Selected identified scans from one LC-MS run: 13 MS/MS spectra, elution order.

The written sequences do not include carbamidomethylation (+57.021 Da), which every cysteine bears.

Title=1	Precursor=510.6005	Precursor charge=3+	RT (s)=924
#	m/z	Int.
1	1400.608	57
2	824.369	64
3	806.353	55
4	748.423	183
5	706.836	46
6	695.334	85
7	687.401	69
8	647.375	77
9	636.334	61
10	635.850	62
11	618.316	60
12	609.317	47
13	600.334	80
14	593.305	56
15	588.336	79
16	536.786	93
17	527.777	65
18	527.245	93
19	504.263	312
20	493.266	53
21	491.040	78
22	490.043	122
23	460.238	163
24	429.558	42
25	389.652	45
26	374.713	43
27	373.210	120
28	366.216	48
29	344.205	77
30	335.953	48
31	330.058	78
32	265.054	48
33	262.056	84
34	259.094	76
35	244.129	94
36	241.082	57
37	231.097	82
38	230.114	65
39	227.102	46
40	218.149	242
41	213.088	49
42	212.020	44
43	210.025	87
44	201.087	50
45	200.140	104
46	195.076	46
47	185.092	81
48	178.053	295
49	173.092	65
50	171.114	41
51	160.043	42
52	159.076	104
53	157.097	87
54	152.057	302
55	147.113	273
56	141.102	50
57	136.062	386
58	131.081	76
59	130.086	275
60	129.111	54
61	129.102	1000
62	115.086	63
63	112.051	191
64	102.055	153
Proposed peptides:
* EEAKSPAEVKSPEK with an M+1 precursor [99%]
Modified residues: none | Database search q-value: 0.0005 | Organism: Homo sapiens
Peak labels: 129.10 = y_1-H2O; 504.26 = precursor-H2O+++; 130.09 = y_1-NH3; 147.11 = y_1; 460.24 = y_4; 102.06 = a_1; 373.21 = y_3; 527.25 = b_5-H2O; 695.33 = b_7-H2O; 231.10 = a_2; 600.33 = y_11++; 588.34 = y_5; 344.21 = y_6++; 259.09 = b_2; 687.40 = y_6; 527.78 = y_10-NH3++; 824.37 = b_8-H2O; 635.85 = y_12++; 618.32 = b_12-H2O++; 241.08 = b_2-H2O

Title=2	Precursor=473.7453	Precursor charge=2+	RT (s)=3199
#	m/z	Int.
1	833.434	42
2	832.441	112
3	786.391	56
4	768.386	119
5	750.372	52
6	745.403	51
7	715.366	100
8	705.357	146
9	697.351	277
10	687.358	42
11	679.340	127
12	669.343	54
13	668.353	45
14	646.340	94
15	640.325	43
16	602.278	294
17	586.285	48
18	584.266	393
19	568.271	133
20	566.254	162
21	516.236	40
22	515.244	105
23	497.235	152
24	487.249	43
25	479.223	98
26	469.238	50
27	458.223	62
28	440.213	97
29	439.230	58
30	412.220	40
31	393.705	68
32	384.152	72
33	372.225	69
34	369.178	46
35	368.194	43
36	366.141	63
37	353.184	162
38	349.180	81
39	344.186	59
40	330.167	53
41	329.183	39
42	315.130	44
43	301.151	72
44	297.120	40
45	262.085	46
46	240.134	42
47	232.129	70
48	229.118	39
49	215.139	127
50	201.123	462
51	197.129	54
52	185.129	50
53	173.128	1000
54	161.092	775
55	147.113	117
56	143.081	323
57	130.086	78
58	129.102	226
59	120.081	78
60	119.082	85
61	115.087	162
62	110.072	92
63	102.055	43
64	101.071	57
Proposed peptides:
* TVEGAGSIAAA [99%]
Modified residues: none | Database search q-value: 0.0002 | Organism: Homo sapiens
Peak labels: 173.13 = a_2; 161.09 = y_2; 201.12 = b_2; 584.27 = b_7-H2O; 143.08 = y_2-H2O; 602.28 = b_7; 697.35 = b_8-H2O; 497.24 = b_6-H2O; 768.39 = b_9-H2O; 515.24 = b_6; 715.37 = b_8; 440.21 = b_5-H2O; 232.13 = y_3; 458.22 = b_5; 786.39 = b_9; 330.17 = b_3; 185.13 = int(IA); 369.18 = b_4-H2O; 315.13 = int(EGAG); 487.25 = a_6; 102.06 = imm E; 229.12 = int(VE); 329.18 = int(AGSI)

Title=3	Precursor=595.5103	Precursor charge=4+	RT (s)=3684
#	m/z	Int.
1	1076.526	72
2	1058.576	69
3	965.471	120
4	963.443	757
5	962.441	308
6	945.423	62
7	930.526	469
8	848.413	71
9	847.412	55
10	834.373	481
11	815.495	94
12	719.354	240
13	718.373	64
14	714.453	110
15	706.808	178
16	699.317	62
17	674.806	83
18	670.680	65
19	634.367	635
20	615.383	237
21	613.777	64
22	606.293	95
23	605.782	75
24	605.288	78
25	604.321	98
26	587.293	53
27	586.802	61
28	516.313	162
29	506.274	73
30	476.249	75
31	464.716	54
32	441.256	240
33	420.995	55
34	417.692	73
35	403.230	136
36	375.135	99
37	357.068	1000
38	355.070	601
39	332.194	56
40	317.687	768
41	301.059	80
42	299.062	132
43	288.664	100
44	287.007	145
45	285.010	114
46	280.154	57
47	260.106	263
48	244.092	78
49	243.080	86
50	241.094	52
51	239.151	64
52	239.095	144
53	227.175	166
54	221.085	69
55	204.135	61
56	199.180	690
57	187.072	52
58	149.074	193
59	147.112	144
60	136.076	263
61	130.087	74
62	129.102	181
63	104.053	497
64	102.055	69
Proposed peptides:
* VRGQYDDMGENM[+15.9949]TDDPRSFK with an M+2 precursor [90%]
Modified residues: oxidation on M12 | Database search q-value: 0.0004 | Organism: Homo sapiens
Peak labels: 317.69 = y_5++; 634.37 = y_5; 104.05 = imm M; 834.37 = b_7; 136.08 = imm Y; 441.26 = b_4; 719.35 = b_6; 129.10 = y_1-H2O; 706.81 = y_12++; 147.11 = y_1; 965.47 = y_8; 604.32 = b_5; 674.81 = y_12-CH4SO++; 130.09 = y_1-NH3; 417.69 = b_7++; 102.06 = imm E; 613.78 = y_10++; 239.15 = b_2-NH3; 587.29 = b_5-NH3

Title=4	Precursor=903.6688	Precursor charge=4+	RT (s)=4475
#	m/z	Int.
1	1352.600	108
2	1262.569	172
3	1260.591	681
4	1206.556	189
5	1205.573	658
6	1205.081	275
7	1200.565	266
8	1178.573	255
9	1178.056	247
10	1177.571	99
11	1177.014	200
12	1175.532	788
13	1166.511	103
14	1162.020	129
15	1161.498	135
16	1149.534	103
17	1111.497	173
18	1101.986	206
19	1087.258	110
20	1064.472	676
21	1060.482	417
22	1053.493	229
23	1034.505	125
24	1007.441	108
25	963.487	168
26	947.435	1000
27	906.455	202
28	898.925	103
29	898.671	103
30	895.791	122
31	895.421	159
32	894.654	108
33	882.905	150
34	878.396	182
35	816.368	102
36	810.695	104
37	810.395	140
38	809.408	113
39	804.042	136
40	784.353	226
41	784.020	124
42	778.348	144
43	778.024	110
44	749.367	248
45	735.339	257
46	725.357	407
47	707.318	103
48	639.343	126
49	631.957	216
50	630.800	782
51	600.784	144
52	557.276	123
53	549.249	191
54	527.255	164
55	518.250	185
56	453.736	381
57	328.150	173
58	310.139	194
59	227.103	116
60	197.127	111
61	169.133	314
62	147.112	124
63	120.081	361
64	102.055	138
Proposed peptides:
* LRERLQGEHSQN[+0.9840]GEEEPETEPVGEESISDAEK with an M+2 precursor [85%]
Modified residues: deamidation on N12 | Organism: Homo sapiens
Peak labels: 947.44 = b_16++; 1175.53 = b_20++; 630.80 = y_12++; 1260.59 = y_12; 1064.47 = y_10; 1060.48 = b_18++; 725.36 = b_12++; 169.13 = int(PV-CO); 749.37 = y_7; 784.35 = b_20+++ isotope; 631.96 = b_16+++; 1101.99 = b_19-H2O++; 310.14 = int(PET-H2O); 549.25 = y_5; 878.40 = y_8; 328.15 = int(PET); 882.91 = b_15++; 102.06 = imm E; 147.11 = y_1; 784.02 = b_20+++; 227.10 = int(EP); 197.13 = int(PV); 1007.44 = y_9; 1166.51 = b_20-H2O++; 898.67 = precursor-H2O++++; 898.93 = precursor-H2O++++ isotope; 707.32 = b_18+++; 816.37 = b_21+++

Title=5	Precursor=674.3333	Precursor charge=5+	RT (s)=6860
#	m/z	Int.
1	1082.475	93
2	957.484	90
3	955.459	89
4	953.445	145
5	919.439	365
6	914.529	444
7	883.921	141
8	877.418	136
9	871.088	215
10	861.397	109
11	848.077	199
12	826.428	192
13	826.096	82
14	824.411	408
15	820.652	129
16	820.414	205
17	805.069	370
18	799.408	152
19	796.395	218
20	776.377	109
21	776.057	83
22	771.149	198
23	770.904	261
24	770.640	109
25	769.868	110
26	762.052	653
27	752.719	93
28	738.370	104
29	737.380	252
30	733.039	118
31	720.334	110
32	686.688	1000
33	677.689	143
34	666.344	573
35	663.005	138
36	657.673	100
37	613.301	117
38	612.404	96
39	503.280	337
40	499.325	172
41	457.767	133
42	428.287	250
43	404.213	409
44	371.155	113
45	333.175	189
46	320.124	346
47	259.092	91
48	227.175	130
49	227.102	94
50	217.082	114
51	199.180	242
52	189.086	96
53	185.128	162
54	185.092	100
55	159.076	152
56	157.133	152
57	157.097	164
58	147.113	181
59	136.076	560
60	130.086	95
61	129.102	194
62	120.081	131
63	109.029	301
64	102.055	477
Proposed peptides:
* SPGETSKPRPFAGGGYRLGAAPEEESAYVAGEK with an M+2 precursor [90%]
Modified residues: none | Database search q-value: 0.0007 | Organism: Homo sapiens
Peak labels: 686.69 = b_21+++; 762.05 = b_23+++; 666.34 = y_6; 136.08 = imm Y; 102.06 = imm E; 404.21 = y_4; 824.41 = y_8; 805.07 = b_24+++; 503.28 = y_5; 737.38 = y_7; 848.08 = b_25+++; 129.10 = y_1-H2O; 333.18 = y_3; 147.11 = y_1; 157.10 = a_2; 159.08 = int(SA); 663.01 = b_20+++; 120.08 = imm F; 217.08 = int(ES); 371.16 = b_4; 185.09 = b_2; 189.09 = int(TS); 130.09 = y_1-NH3; 227.10 = int(PE); 259.09 = int(EE)

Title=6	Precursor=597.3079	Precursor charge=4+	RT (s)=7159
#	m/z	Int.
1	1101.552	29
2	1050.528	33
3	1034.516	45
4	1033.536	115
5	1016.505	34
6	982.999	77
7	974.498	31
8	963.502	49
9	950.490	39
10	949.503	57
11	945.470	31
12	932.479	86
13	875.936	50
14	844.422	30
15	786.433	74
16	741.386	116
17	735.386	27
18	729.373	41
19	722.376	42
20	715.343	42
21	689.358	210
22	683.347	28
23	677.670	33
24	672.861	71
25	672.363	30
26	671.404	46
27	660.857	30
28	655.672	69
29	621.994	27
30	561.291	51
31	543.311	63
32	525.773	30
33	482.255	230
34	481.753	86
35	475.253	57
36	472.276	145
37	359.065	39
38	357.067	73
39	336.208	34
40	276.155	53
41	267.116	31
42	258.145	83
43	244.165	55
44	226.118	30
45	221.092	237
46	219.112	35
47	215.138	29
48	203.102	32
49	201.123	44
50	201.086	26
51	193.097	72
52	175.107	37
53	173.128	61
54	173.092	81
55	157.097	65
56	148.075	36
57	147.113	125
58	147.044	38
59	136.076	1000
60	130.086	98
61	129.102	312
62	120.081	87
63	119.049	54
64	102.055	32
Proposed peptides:
* YGVTTLVRVCDATYDKAPVEK with an M+1 precursor [99%]
Modified residues: only the fixed ones | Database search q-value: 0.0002 | Organism: Homo sapiens
Peak labels: 136.08 = imm Y; 129.10 = y_1-H2O; 221.09 = b_2; 689.36 = y_18+++; 472.28 = y_4; 147.11 = y_1; 741.39 = y_20+++; 1033.54 = y_18++; 130.09 = y_1-NH3; 932.48 = y_16++; 258.15 = y_2-H2O; 173.09 = int(AT); 983.00 = y_17++; 786.43 = y_7; 193.10 = a_2; 655.67 = y_17+++; 157.10 = int(GV); 543.31 = y_5; 173.13 = int(VT-CO); 475.25 = y_8++; 949.50 = y_8; 276.16 = y_2; 561.29 = y_10++; 875.94 = y_15++; 671.40 = y_6; 201.12 = int(VT); 722.38 = y_19+++; 175.11 = int(TT-CO); 336.21 = y_6++; 1050.53 = y_9; 203.10 = int(TT); 102.06 = imm E; 974.50 = y_17-NH3++; 525.77 = y_9++; 215.14 = int(TL); 621.99 = y_16+++

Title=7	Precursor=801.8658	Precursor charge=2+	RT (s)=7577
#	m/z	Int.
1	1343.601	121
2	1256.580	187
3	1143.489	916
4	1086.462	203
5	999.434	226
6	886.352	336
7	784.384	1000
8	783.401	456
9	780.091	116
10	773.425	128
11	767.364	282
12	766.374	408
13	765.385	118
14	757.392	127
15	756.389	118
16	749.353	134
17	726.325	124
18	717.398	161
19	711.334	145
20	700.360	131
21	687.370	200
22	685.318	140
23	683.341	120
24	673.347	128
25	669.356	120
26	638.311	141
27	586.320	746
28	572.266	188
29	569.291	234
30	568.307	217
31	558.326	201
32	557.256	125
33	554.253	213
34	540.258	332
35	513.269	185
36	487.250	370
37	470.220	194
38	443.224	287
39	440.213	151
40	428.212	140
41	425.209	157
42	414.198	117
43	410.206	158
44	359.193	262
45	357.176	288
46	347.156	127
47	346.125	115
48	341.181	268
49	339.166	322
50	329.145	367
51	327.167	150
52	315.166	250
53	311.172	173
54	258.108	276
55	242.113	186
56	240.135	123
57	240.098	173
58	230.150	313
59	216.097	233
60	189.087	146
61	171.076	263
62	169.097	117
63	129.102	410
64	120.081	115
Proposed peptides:
* TSASIGSLCADARMY [99%]
Modified residues: only the fixed ones | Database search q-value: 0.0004 | Organism: Homo sapiens
Peak labels: 1143.49 = y_10; 329.15 = b_4-H2O; 886.35 = y_7; 540.26 = y_4; 258.11 = int(ADA); 171.08 = b_2-H2O; 359.19 = int(SASI); 999.43 = y_8; 1086.46 = y_9; 1256.58 = y_11; 242.11 = b_3-H2O; 189.09 = b_2; 711.33 = b_14++; 347.16 = b_4; 726.33 = y_6; 1343.60 = y_12

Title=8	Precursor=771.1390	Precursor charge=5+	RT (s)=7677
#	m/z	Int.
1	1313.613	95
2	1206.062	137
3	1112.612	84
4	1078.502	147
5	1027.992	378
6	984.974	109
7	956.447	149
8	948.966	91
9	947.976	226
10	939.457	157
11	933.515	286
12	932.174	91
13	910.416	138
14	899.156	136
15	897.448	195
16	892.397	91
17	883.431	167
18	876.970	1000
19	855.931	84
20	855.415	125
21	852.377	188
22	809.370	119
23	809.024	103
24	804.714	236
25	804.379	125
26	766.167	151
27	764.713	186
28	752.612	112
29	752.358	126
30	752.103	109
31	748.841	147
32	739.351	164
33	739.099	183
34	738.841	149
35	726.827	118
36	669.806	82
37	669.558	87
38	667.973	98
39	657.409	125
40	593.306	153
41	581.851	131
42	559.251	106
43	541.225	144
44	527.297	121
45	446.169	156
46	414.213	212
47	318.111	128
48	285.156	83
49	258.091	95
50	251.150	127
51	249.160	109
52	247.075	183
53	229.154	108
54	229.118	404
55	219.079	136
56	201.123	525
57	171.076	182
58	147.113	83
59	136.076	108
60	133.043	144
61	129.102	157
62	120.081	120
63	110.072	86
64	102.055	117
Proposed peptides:
* VEETCGCRWTCPCVCTGSSTRHIVTFDGQNFK with an M+2 precursor [90%]
Modified residues: only the fixed ones | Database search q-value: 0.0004 | Organism: Homo sapiens
Peak labels: 201.12 = a_2; 229.12 = b_2; 1027.99 = y_18++; 804.71 = y_21+++ isotope; 947.98 = y_17++; 897.45 = y_16++; 129.10 = y_1-H2O; 939.46 = y_17-NH3++; 593.31 = y_5; 956.45 = y_8; 133.04 = imm C(cam); 1206.06 = y_21++; 804.38 = y_21+++; 120.08 = imm F; 102.06 = imm E; 110.07 = imm H; 147.11 = y_1

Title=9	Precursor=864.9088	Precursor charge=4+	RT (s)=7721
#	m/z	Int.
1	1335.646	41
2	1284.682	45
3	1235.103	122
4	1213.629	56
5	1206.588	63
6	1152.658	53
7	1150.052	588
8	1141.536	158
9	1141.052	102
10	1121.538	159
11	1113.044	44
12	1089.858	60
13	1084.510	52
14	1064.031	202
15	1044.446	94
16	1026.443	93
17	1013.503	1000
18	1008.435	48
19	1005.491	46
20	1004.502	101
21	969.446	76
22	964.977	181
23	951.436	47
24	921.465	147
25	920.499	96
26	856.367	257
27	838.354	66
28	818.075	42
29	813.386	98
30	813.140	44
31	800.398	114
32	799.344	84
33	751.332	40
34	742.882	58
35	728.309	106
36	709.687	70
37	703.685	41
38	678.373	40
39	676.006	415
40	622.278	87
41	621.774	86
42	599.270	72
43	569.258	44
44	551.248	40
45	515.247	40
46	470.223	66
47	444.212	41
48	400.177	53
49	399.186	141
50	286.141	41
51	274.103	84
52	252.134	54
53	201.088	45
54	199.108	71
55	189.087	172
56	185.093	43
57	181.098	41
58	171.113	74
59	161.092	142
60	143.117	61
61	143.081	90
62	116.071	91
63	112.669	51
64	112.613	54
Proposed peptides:
* STPTAEAEEAGIGDTPSLEDEAAGHVTQARMVSK with an M+1 precursor [90%]
Modified residues: none | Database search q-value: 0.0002 | Organism: Homo sapiens
Peak labels: 1013.50 = y_19++; 1150.05 = y_22++; 676.01 = y_19+++; 1064.03 = y_20++; 964.98 = y_18++; 189.09 = b_2; 1121.54 = y_21++; 1141.54 = y_22-NH3++; 921.47 = y_17++; 161.09 = a_2; 399.19 = int(PTAE); 1235.10 = y_24++; 800.40 = y_15++; 1141.05 = y_22-H2O++; 1004.50 = y_19-H2O++; 920.50 = y_8; 1044.45 = b_11; 1026.44 = b_11-H2O; 143.08 = int(AA); 274.10 = int(GDT); 171.11 = int(GI); 599.27 = int(PTAEAE); 199.11 = int(TP); 709.69 = y_20+++; 470.22 = int(PTAEA); 1206.59 = y_23++; 143.12 = int(GI-CO); 1089.86 = y_32+++; 742.88 = y_14++; 1213.63 = y_11; 201.09 = int(AE); 1284.68 = y_12; 569.26 = b_6-H2O; 185.09 = int(PS); 181.10 = int(TP-H2O); 286.14 = b_3; 678.37 = y_13++

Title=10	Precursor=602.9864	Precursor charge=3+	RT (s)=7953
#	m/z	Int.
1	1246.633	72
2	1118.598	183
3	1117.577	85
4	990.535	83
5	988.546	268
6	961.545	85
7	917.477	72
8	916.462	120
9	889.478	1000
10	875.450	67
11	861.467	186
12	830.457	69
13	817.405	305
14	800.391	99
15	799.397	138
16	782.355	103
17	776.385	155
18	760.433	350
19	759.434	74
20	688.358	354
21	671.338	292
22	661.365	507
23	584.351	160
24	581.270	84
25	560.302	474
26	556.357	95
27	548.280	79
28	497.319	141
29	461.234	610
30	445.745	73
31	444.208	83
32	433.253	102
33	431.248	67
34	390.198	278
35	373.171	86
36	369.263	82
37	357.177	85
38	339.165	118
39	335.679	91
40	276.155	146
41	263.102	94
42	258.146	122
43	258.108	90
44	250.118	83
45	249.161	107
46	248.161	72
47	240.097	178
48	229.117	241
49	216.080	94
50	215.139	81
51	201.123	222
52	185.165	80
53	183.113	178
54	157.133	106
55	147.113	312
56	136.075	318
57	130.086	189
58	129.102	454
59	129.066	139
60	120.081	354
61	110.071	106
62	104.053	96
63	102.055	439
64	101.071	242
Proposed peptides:
* IYRLDVEVEQVANEK with an M+2 precursor [99%]
Modified residues: none | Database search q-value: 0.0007 | Organism: Homo sapiens
Peak labels: 889.48 = b_7; 461.23 = y_4; 661.37 = b_5; 560.30 = y_5; 129.10 = y_1-H2O; 102.06 = imm E; 688.36 = y_6; 760.43 = b_6; 136.08 = imm Y; 147.11 = y_1; 817.41 = y_7; 671.34 = y_6-NH3; 390.20 = y_3; 988.55 = b_8; 101.07 = imm Q; 229.12 = int(LD); 201.12 = int(LD-CO); 130.09 = y_1-NH3; 240.10 = int(EQ-H2O); 276.16 = y_2; 799.40 = y_7-H2O; 258.15 = y_2-H2O; 916.46 = y_8; 339.17 = int(VEQ-H2O); 249.16 = a_2; 433.25 = b_3; 335.68 = y_6-H2O++; 258.11 = int(EQ); 373.17 = y_3-NH3; 1117.58 = b_9; 357.18 = int(VEQ); 444.21 = y_4-NH3; 548.28 = int(YRLD)

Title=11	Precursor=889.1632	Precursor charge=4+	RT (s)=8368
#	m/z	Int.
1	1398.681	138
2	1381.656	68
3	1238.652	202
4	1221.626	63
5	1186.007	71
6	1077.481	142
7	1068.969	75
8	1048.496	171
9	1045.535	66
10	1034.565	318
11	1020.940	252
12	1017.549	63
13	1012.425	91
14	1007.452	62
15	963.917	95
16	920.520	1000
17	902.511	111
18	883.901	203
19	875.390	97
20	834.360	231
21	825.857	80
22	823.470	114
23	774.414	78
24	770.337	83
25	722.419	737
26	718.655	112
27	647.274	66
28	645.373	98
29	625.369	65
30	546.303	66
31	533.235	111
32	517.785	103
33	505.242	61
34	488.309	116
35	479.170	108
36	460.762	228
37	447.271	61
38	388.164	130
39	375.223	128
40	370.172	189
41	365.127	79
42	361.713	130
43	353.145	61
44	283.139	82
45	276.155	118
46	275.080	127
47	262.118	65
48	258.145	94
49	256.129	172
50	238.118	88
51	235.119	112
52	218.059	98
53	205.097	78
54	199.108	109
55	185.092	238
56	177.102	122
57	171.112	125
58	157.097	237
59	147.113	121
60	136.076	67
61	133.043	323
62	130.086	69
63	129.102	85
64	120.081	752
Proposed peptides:
* SPANYNTCTTCRLQVCNLCGFNPTPHLVEK with an M+2 precursor [98%]
Modified residues: only the fixed ones | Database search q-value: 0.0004 | Organism: Homo sapiens
Peak labels: 920.52 = y_8; 120.08 = imm F; 722.42 = y_6; 133.04 = imm C(cam); 1034.57 = y_9; 1020.94 = b_17++; 185.09 = b_2; 157.10 = a_2; 834.36 = b_14++; 460.76 = y_8++; 883.90 = b_15++; 1238.65 = y_11; 370.17 = b_4; 256.13 = b_3; 1077.48 = b_18++; 1398.68 = y_12; 361.71 = y_6++; 388.16 = int(QVC); 375.22 = y_3; 275.08 = int(CN); 171.11 = int(PT-CO); 177.10 = int(GF-CO); 147.11 = y_1; 276.16 = y_2; 488.31 = y_4; 823.47 = y_7; 235.12 = int(PH); 533.24 = b_5; 902.51 = y_8-H2O; 199.11 = int(PT); 479.17 = int(CGFN); 517.79 = y_9++; 218.06 = int(CG); 645.37 = int(PTPHLV); 875.39 = b_15-NH3++; 963.92 = b_16++; 258.15 = y_2-H2O; 1012.43 = b_17-NH3++; 238.12 = b_3-H2O; 129.10 = y_1-H2O; 770.34 = b_13++; 283.14 = int(PAN); 825.86 = b_14-NH3++; 365.13 = int(CGF); 205.10 = int(GF); 1068.97 = b_18-NH3++; 1186.01 = b_20++; 130.09 = y_1-NH3; 1381.66 = y_12-NH3; 136.08 = imm Y; 647.27 = b_6; 546.30 = int(PTPHL); 625.37 = y_5; 262.12 = int(FN); 1221.63 = y_11-NH3; 505.24 = a_5; 353.15 = b_4-NH3; 447.27 = int(PHLV)

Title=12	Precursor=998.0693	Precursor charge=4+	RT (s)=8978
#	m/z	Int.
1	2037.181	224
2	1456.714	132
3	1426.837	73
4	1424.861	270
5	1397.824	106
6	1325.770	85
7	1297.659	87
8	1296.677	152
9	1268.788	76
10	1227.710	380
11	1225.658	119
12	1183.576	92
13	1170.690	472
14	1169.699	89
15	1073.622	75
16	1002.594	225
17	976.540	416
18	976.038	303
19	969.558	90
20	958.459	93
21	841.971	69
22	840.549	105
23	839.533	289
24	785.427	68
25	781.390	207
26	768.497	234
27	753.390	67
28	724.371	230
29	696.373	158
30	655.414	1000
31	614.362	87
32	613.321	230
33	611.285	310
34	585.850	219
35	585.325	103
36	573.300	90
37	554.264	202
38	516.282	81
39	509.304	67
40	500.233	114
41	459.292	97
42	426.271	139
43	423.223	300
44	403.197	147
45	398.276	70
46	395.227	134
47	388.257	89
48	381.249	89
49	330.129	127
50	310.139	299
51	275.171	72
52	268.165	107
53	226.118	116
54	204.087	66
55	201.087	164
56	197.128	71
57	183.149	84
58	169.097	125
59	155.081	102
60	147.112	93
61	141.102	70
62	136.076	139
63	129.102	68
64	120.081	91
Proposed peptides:
* AEELGLPILGVLRSYAVVGVPPDIMGIGPAYAIPVALQK with an M+2 precursor [99%]
Modified residues: none | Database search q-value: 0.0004 | Organism: Homo sapiens
Peak labels: 655.41 = y_6; 1170.69 = y_11; 976.54 = y_19++ isotope; 1227.71 = y_12; 611.29 = int(PPDIMG); 976.04 = y_19++; 423.22 = int(PPDI); 310.14 = int(PPD); 839.53 = y_8; 768.50 = y_7; 613.32 = b_6; 1002.59 = y_9; 2037.18 = b_20; 585.85 = y_11++; 554.26 = int(PPDIM); 201.09 = b_2; 403.20 = int(PAYA); 136.08 = imm Y; 330.13 = b_3; 169.10 = int(PA); 226.12 = int(GPA); 500.23 = b_5; 268.17 = int(GLP); 1397.82 = y_14; 585.33 = a_6; 155.08 = int(GP); 459.29 = y_4; 147.11 = y_1; 969.56 = b_19++; 381.25 = int(LGLP); 388.26 = y_3; 614.36 = y_12++; 516.28 = int(PAYAI); 1073.62 = y_10; 275.17 = y_2; 197.13 = int(VP); 141.10 = int(PA-CO); 841.97 = b_16++; 129.10 = y_1-H2O; 509.30 = int(PVALQ)

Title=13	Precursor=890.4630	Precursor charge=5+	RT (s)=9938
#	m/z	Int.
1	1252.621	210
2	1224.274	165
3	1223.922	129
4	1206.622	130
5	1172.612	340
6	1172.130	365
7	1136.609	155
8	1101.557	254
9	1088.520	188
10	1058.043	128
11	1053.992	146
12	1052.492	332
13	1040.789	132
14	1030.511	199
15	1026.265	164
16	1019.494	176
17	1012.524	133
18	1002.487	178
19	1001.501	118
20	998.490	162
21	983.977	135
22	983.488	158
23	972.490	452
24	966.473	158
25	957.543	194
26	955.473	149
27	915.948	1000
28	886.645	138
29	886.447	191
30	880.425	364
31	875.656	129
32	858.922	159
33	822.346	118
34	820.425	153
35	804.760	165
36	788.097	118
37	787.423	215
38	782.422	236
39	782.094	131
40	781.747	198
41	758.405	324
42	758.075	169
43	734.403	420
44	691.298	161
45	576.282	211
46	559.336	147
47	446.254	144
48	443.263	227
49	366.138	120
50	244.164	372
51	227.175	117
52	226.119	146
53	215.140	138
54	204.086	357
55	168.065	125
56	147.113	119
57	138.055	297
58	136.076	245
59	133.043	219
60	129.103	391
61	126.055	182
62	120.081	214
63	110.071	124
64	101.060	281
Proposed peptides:
* SNKPIHTIILNPHVHLVGDDAACIAYIRLTQYMDGSGMPK with an M+2 precursor [90%]
Modified residues: only the fixed ones | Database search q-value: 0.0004 | Organism: Homo sapiens
Peak labels: 915.95 = y_16++; 972.49 = y_17++; 734.40 = b_20+++; 129.10 = y_1-H2O; 244.16 = y_2; 1172.13 = b_22++; 880.43 = y_15++; 1052.49 = y_18++; 758.41 = b_21+++ isotope; 136.08 = imm Y; 133.04 = imm C(cam); 576.28 = y_6; 781.75 = b_22+++; 957.54 = b_17++; 886.45 = precursor-H2O^5; 758.08 = b_21+++; 691.30 = y_7; 1136.61 = b_21++; 559.34 = b_10++; 446.25 = b_8++; 886.65 = precursor-NH3^5; 215.14 = int(TI); 110.07 = imm H; 147.11 = y_1; 822.35 = y_8; 227.18 = int(II)

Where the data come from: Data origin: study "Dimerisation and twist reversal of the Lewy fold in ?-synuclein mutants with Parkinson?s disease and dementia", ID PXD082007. Species sampled: Homo sapiens. The sample: material: brain; extract: sarkosyl-insoluble fraction; method: label-free LC-MS/MS, Q Exactive Plus. Proteins were proteolysed with trypsin. Fragmented using HCD.